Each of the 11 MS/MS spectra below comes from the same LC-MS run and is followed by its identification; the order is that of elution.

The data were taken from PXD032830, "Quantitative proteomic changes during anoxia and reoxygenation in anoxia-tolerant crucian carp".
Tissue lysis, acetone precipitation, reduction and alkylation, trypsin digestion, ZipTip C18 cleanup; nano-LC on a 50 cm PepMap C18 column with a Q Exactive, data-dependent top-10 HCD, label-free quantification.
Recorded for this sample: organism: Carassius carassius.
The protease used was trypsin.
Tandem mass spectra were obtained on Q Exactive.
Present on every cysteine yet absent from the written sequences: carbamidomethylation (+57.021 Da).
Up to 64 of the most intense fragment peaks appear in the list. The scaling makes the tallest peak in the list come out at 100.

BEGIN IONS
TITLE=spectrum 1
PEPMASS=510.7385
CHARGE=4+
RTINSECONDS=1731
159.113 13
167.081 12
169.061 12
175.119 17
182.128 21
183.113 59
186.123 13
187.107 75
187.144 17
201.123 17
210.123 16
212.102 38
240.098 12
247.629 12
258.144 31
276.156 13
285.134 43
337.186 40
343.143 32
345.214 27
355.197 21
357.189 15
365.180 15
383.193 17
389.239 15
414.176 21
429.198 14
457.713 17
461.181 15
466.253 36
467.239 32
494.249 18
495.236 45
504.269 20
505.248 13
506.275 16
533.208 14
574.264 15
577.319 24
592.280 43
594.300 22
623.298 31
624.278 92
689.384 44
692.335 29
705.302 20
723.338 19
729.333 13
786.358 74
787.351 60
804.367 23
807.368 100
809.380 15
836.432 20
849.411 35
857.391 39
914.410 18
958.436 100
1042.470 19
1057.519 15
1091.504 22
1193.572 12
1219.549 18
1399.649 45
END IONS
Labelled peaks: 276.156 -> y2, 389.239 -> y3, 504.269 -> y4, 689.384 -> y6, 849.411 -> y7, 1399.649 -> y11, 804.367 -> b6, 258.144 -> y2-18, 1219.549 -> y10-17, 210.123 -> b2-18, 357.189 -> b3-18, 494.249 -> b4-18, 495.236 -> b4-17, 247.629 -> b4-18^2, 623.298 -> b5-18, 624.278 -> b5-17, 786.358 -> b6-18, 787.351 -> b6-17, 914.410 -> b7-18, 457.713 -> b7-18^2, 1042.470 -> b8-18, 414.176 -> internal FHE, 461.181 -> internal CGKD
Peptide matches:
1) QVFHEYQQMCGKDIEK (fairly confident)

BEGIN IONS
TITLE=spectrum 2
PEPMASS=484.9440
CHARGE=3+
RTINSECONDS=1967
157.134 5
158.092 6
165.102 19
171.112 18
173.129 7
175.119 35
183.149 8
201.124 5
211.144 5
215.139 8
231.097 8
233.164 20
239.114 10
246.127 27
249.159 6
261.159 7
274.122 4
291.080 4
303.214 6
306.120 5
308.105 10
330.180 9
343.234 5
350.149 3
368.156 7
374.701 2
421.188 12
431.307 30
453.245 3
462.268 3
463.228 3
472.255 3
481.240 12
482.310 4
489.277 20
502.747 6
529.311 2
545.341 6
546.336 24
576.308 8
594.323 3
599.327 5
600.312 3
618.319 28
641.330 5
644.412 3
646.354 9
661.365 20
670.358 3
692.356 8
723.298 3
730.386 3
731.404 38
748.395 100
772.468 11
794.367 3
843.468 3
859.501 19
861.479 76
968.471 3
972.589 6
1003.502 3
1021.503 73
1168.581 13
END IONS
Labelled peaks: 175.119 -> y1, 489.277 -> y4, 618.319 -> y5, 731.404 -> y6, 859.501 -> y7, 972.589 -> y8, 239.114 -> b2, 368.156 -> b3, 481.240 -> b4, 594.323 -> b5, 158.092 -> y1-17, 472.255 -> y4-17, 600.312 -> y5-18, 350.149 -> b3-18, 463.228 -> b4-18, 576.308 -> b5-18, 453.245 -> a4
Peptide matches:
1) HTEIIKLENSIR (confident)
Likely co-fragmented peptide: AVLFCLSDDKKR/3 at m/z 484.59, with 171.112 -> b2, 303.214 -> y2, 431.307 -> y3, 546.336 -> y4, 661.365 -> y5, 748.395 -> y6, 861.479 -> y7, 1021.503 -> y8, 1168.581 -> y9

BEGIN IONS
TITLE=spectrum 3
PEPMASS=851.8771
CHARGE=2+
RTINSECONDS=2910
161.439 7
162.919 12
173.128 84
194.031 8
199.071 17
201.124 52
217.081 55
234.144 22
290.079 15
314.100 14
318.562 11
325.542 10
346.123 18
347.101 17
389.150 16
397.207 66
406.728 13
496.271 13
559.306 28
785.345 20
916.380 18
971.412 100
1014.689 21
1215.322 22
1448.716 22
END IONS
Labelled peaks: 234.144 -> y2, 397.207 -> y3, 496.271 -> y4, 785.345 -> y6, 971.412 -> y8, 201.124 -> b2, 173.128 -> a2, 199.071 -> internal TD-18, 217.081 -> internal TD, 290.079 -> internal EC, 346.123 -> internal TDE, 347.101 -> internal GEC, 389.150 -> internal CEV
Peptide matches:
1) SLTDESVGECEVYSK (fairly confident)

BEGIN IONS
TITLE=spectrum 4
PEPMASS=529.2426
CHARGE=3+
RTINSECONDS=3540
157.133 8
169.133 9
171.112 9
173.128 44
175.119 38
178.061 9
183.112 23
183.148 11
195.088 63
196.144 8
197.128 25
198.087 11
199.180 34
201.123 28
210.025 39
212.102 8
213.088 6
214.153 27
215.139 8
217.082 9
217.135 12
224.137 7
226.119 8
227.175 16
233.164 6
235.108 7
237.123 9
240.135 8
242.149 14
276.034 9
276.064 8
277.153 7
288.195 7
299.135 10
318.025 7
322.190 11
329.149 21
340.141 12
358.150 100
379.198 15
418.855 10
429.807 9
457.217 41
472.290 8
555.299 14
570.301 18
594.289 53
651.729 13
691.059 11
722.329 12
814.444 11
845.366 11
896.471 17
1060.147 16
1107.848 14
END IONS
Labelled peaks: 379.198 -> y3, 594.289 -> y6, 195.088 -> b2, 358.150 -> b3, 457.217 -> b4, 570.301 -> b5, 845.366 -> b7, 340.141 -> b3-18
Peptide matches:
1) GHYVLCDFGSATMK (confident)

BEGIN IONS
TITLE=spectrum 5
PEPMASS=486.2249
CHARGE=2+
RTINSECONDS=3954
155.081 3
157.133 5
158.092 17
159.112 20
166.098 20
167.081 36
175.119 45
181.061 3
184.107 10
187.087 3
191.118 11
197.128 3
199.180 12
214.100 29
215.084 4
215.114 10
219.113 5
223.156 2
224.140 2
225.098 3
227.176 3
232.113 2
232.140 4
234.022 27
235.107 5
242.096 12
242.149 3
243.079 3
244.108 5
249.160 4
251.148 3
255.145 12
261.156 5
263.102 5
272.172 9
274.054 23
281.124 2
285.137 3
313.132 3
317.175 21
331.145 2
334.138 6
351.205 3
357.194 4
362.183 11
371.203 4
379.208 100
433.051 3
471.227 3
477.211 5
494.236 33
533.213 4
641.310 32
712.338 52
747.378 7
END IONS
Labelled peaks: 175.119 -> y1, 232.140 -> y2, 379.208 -> y3, 494.236 -> y4, 641.310 -> y5, 712.338 -> y6, 331.145 -> b3, 158.092 -> y1-17, 215.114 -> y2-17, 362.183 -> y3-17, 242.096 -> b2-18, 243.079 -> b2-17, 313.132 -> b3-18, 232.113 -> a2, 191.118 -> internal AF-28, 219.113 -> internal AF, 235.107 -> internal FD-28, 263.102 -> internal FD, 334.138 -> internal AFD
Peptide matches:
1) QMAFDFGR (confident)

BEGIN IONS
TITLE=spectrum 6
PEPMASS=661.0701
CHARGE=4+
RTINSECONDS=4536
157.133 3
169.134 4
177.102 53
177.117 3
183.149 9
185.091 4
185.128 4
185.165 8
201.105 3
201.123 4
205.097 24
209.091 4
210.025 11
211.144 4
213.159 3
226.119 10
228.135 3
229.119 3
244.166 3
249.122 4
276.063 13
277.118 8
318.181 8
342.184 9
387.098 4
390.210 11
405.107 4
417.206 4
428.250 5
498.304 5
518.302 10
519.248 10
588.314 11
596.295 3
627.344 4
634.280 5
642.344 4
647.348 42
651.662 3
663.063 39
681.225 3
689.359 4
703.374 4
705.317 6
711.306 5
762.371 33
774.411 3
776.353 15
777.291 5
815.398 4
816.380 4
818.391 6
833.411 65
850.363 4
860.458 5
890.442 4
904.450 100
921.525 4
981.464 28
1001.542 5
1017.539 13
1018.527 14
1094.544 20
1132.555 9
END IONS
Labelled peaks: 518.302 -> y4, 647.348 -> y5, 762.371 -> y6, 833.411 -> y7, 417.206 -> y7^2, 904.450 -> y8, 1017.539 -> y9, 1132.555 -> y10, 711.306 -> y12^2, 205.097 -> b2, 318.181 -> b3, 815.398 -> y7-18, 816.380 -> y7-17, 177.102 -> a2, 157.133 -> internal LA-28, 185.128 -> internal LA, 201.123 -> internal DI-28, 229.119 -> internal DI, 249.122 -> internal EF-28, 276.063 -> internal CD, 277.118 -> internal EF, 387.098 -> internal ECD-18, 405.107 -> internal ECD, 519.248 -> internal IEFE
Peptide matches:
1) GFLAANKIEFEECDIAADETNRK (fairly confident)
Likely co-fragmented peptide: MPLYETPTGWK/2 at m/z 661.83, with 342.184 -> b3, 588.314 -> y5, 689.359 -> y6, 981.464 -> y8

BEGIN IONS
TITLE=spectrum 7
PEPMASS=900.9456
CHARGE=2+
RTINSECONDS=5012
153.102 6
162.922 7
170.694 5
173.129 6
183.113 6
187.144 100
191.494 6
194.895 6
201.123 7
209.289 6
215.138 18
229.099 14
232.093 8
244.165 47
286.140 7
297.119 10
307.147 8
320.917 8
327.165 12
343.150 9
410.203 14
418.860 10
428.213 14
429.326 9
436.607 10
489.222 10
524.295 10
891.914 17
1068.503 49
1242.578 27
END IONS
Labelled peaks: 244.165 -> y2, 1068.503 -> y9, 1242.578 -> y11, 215.138 -> b2, 428.213 -> b5-18, 187.144 -> a2, 173.129 -> internal IS-28, 183.113 -> internal IS-18, 201.123 -> internal IS, 229.099 -> internal PM, 232.093 -> internal SGS
Peptide matches:
1) TISGSISSPMFAYSQPK (fairly confident)

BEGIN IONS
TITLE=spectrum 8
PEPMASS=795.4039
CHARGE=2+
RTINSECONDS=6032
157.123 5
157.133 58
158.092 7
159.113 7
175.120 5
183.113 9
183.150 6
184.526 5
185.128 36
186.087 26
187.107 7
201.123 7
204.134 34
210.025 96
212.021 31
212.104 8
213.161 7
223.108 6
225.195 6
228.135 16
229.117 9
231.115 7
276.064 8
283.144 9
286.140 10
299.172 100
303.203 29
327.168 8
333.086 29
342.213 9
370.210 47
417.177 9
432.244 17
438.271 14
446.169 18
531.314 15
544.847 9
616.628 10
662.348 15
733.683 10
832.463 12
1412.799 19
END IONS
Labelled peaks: 204.134 -> y2, 303.203 -> y3, 432.244 -> y4, 531.314 -> y5, 832.463 -> y8, 185.128 -> b2, 299.172 -> b3, 370.210 -> b4, 187.107 -> y2-17, 157.133 -> a2, 342.213 -> a4, 158.092 -> internal NA-28, 186.087 -> internal NA, 201.123 -> internal VE-28, 228.135 -> internal LN, 229.117 -> internal VE, 231.115 -> internal MV, 276.064 -> internal CD, 286.140 -> internal DGL, 333.086 -> internal CDG, 417.177 -> internal DGLM, 446.169 -> internal LCDG
Peptide matches:
1) ALNALCDGLMVEVGK (confident)

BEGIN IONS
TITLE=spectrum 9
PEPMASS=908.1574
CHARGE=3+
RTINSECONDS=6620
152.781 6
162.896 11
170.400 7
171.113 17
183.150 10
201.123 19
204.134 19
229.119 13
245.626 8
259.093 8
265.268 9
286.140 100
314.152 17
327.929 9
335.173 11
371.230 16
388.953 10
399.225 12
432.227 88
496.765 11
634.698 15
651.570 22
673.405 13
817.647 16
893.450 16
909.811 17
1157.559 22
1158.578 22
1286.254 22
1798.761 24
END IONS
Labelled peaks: 204.134 -> y2, 335.173 -> y3, 432.227 -> y4, 673.405 -> y6, 171.113 -> b2, 286.140 -> b3, 399.225 -> b4, 371.230 -> a4, 201.123 -> internal LD-28, 229.119 -> internal LD
Peptide matches:
1) GLDIVLDPLGGSDTHKGFNLLKPMGK (fairly confident)

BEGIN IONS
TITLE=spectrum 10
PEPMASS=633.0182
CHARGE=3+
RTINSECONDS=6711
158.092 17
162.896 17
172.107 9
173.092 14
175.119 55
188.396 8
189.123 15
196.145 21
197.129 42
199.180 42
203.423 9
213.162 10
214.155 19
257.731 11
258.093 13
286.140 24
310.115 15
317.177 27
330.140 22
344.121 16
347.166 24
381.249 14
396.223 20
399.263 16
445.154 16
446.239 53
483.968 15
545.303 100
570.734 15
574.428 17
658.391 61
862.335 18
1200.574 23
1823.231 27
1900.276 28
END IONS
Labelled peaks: 175.119 -> y1, 347.166 -> y3, 446.239 -> y4, 545.303 -> y5, 658.391 -> y6, 399.263 -> b4, 158.092 -> y1-17, 330.140 -> y3-17, 381.249 -> b4-18, 199.180 -> a2, 173.092 -> internal TA, 213.162 -> internal IV, 286.140 -> internal GEV, 344.121 -> internal NND
Peptide matches:
1) LITAIGEVVNNDIVVGDR (fairly confident)

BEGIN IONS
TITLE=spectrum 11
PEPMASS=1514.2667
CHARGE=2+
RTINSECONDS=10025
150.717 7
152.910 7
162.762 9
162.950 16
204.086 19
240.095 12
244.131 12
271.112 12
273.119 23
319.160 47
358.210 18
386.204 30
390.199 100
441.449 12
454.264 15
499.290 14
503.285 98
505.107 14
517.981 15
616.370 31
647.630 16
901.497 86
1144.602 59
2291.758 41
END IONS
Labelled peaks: 319.160 -> y3, 390.199 -> y4, 503.285 -> y5, 616.370 -> y6, 901.497 -> y9, 1144.602 -> y11, 273.119 -> b3, 386.204 -> b4, 499.290 -> b5, 244.131 -> y2-18, 358.210 -> a4
Peptide matches:
1) SANLLAQETSQLEEQLQGWGEVILAGDK (fairly confident)